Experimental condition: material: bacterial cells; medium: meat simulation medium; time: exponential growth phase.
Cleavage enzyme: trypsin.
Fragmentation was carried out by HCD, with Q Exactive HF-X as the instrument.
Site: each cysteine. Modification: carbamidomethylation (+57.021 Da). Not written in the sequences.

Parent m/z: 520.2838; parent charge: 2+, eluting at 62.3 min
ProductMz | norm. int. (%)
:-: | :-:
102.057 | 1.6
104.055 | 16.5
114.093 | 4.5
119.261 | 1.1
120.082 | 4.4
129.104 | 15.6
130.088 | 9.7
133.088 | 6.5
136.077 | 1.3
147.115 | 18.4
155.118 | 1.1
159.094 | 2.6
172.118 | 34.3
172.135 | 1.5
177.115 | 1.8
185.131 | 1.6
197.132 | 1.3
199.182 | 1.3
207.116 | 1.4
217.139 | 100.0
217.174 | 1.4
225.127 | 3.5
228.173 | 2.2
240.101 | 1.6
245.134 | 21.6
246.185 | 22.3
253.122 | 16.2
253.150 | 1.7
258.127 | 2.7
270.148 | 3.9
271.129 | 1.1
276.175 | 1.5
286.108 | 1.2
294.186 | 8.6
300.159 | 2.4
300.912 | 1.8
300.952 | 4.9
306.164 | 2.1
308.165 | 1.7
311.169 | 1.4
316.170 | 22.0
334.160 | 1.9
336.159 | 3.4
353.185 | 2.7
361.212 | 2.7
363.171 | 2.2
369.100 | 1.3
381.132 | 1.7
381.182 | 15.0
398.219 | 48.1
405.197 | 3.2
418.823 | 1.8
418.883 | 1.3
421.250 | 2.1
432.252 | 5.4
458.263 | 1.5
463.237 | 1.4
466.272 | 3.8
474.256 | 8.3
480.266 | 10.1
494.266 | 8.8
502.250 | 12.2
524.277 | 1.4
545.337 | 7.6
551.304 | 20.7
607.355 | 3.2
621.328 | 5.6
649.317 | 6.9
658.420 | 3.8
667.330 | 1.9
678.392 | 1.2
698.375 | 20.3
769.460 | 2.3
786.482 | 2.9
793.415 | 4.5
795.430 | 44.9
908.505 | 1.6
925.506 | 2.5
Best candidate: MLPFAWFK
ID confidence: firm
Molecular formula: C54H74N10O9S
Theoretical neutral mass: 1038.5361 Da
Precursor error: +16.3 ppm
Cleavages seen: 7 of 7
Stretches of unproven order: none
Peaks accounted for:
- immonium M, 104.055
- immonium F, 120.082
- y1-H2O, 129.104
- y1-NH3, 130.088
- y1, 147.115
- immonium W, 159.094
- a2, 217.139
- b2, 245.134
- internal AW, 258.127
- y2-H2O, 276.175
- y2, 294.186
- internal WF-CO, 306.164
- internal PFA, 316.170
- internal WF, 334.160
- y6^2+, 398.219
- internal FAW, 405.197
- y3-NH3, 463.237
- y3, 480.266
- internal PFAW, 502.250
- y4, 551.304
- internal PFAWF, 649.317
- y5, 698.375
- y6, 795.430
- y7, 908.505